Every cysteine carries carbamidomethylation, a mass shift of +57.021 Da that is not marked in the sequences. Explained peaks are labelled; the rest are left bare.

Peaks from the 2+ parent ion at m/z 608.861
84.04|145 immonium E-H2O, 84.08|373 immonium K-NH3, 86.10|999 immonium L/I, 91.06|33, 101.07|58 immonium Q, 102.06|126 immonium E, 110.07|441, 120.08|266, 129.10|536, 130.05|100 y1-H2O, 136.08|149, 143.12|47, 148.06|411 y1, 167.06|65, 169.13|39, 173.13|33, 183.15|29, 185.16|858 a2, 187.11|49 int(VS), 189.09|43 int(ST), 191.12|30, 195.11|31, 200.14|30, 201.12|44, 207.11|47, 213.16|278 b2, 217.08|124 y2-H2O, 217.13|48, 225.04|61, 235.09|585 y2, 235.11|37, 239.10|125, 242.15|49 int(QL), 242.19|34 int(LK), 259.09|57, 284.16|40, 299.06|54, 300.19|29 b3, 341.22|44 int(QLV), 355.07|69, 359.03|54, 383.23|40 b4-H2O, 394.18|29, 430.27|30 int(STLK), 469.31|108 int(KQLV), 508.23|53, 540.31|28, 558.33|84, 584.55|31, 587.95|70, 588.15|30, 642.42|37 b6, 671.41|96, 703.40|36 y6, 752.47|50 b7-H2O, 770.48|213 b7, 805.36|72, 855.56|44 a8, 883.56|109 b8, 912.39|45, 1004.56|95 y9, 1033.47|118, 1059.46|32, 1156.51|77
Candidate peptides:
1) LVSTLKQLVSE, 99%
Modified residues: none | Chemical formula: C54H97N13O18 | Calculated monoisotopic mass: 1215.7075 Da | Matched intensity: 62% | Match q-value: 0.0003 | From protein: Ubiquitin-like protein 4A (UBL4A, P11441) | Species: Homo sapiens

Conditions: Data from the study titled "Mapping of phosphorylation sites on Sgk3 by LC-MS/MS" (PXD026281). Biological source: Homo sapiens. Experimental condition: strain: HEK 293T cells (expression host); material: purified recombinant Sgk3 protein; extract: GluC digest. Digestion enzyme: Glu-C. MS used: Q Exactive. Multiply charged fragments may be listed at their singly charged m/z, since the data were charge-deconvoluted.